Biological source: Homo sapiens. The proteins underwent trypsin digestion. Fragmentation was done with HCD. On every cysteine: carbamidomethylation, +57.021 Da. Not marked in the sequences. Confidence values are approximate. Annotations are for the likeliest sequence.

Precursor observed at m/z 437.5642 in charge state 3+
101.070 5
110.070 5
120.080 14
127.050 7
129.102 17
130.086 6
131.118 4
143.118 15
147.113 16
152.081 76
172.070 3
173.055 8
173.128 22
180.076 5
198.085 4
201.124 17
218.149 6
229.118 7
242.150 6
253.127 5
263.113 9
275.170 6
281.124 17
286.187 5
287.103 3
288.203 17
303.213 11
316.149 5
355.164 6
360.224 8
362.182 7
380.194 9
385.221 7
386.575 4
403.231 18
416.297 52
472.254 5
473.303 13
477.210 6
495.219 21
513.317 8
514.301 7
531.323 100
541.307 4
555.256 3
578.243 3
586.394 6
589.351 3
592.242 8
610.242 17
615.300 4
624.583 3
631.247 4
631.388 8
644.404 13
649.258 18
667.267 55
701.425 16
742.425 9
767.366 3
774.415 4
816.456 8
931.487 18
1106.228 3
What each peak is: 147.113 = y1 | 303.213 = y2 | 416.297 = y3 | 531.323 = y4 | 644.404 = y5 | 701.425 = y6 | 816.456 = y7 | 931.487 = y8 | 180.076 = b1 | 281.124 = b2 | 380.194 = b3 | 495.219 = b4 | 610.242 = b5 | 667.267 = b6 | 129.102 = y1-H2O | 130.086 = y1-NH3 | 286.187 = y2-NH3 | 513.317 = y4-H2O | 514.301 = y4-NH3 | 263.113 = b2-H2O | 362.182 = b3-H2O | 477.210 = b4-H2O | 592.242 = b5-H2O | 649.258 = b6-H2O | 152.081 = a1 | 253.127 = a2 | 173.055 = DG internal | 173.128 = TV-CO internal | 201.124 = TV internal | 229.118 = LD internal | 316.149 = TVD internal | 385.221 = DIR internal | 110.070 = immonium H
Plausible peptides:
1) (ac)-HTVDDGLDIRK (confident, 99%)
Elemental formula: C55H91N17O20 | Error: +6.2 ppm | Species: Homo sapiens | Neutral mass: 1309.671 Da | Residues whose order the peaks leave open: none